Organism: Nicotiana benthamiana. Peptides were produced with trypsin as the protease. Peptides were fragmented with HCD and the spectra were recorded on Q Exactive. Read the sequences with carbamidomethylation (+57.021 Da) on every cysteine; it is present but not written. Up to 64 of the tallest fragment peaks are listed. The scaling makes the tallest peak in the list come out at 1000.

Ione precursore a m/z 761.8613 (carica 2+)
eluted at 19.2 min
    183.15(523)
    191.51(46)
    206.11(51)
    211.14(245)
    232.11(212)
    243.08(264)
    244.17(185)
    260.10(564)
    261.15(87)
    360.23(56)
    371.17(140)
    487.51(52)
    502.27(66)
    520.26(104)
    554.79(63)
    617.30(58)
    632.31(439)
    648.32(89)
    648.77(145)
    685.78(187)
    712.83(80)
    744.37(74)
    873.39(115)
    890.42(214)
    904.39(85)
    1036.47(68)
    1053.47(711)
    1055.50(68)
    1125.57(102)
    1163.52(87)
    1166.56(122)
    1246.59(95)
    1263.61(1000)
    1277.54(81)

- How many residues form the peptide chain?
  12 amino acid residues.

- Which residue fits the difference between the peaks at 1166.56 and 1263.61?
  They sit 97.05 apart, and that matches proline (P) (residue mass 97.05).

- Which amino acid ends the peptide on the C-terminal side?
  Lysine, written K.

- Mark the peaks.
  261.15: y2+ +NK | 360.23: y3+ +V | 520.26: y4+ +C | 648.32: y5+ +Q | 890.42: y7+ +QN | 1053.47: y8+ +Y | 1166.56: y9+ +I | 1263.61: y10+ +P | 632.31: y10++ | 260.10: b2+ +VC | 873.39: y7-NH3+ | 1246.59: y10-NH3+ | 232.11: a2+ | 183.15: internal-PI-CO | 211.14: internal-PI | 371.17: internal-CPI | 502.27: internal-PIYQ | 744.37: internal-PIYQNQ

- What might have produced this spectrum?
  VCPIYQNQCVNK
ID confidence: secure, 99%

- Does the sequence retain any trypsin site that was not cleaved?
  It has none.